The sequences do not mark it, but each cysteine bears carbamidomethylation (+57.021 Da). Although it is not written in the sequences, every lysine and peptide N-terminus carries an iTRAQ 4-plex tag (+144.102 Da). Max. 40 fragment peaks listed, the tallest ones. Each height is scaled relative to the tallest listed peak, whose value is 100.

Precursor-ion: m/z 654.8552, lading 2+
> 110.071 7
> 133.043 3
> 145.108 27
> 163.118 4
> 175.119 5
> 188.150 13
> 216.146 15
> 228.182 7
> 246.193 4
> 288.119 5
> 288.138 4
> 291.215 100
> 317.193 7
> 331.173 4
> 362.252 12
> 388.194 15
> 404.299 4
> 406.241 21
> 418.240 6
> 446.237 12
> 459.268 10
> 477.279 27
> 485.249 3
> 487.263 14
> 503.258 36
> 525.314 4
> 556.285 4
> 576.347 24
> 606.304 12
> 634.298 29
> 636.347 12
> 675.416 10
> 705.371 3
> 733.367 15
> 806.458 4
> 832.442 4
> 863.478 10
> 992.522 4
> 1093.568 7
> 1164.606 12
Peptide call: ATEGMVVADK, secure
Monoisotopic mass: 1307.6999 Da | Share of listed intensity explained: 79% | Cleavages seen: 9 of 9 | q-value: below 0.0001 | Taxon: Mus musculus | Observed mass: 1307.696 Da | Order not shown by the fragments: none
Annotated peaks:
tag ion 145.108
a1 188.150
b1 216.146
int TEG 288.119
int GMV 288.138
y1 291.215
b2 317.193
y2 406.241
a3 418.240
b3 446.237
y3-H2O 459.268
y3 477.279
b4-H2O 485.249
b4 503.258
y4 576.347
a5 606.304
b5 634.298
y5 675.416
a6 705.371
b6 733.367
y6 806.458
b7 832.442
y7 863.478
y8 992.522
y9 1093.568

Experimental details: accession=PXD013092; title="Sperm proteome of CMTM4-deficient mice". In terms of species, the sample is from Mus musculus. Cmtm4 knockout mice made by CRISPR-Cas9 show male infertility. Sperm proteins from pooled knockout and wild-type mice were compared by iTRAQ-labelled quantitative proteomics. The protease used was trypsin. The instrument used was Q Exactive.